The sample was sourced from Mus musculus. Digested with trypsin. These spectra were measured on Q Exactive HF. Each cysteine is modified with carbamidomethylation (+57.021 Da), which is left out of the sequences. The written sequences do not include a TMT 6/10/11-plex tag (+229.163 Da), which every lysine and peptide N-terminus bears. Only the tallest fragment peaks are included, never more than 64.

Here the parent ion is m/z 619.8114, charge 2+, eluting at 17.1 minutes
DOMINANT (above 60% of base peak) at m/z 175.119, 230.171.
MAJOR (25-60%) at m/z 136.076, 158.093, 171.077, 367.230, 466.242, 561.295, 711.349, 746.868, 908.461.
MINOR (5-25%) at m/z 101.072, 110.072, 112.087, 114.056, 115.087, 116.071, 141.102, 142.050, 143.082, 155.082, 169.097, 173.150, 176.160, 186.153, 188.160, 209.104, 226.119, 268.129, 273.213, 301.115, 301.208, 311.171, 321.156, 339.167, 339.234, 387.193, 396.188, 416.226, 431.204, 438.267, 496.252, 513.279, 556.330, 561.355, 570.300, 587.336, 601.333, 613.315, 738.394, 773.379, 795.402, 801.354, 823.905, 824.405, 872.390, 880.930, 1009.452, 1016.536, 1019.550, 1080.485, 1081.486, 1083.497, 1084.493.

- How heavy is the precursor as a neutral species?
  The expression (m/z − 1.00728) × 2 evaluates to 1237.608 Da.

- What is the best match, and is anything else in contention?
  HAYGDQYR
Probability: 0.99

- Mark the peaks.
  230.171,whole tag
175.119,y(1)
466.242,y(3)
136.076,imm. Y
367.230,b(1)
158.093,y(1)-NH3
773.379,b(5)
438.267,b(2)
872.390,y(7)
339.234,a(1)
110.072,imm. H
112.087,imm. R-NH3
321.156,y(2)-NH3
801.354,y(6)
101.072,imm. Q
387.193,b(5)^2
601.333,b(3)
301.115,internal-GDQ

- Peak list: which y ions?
  y1, y3, y6 and y7.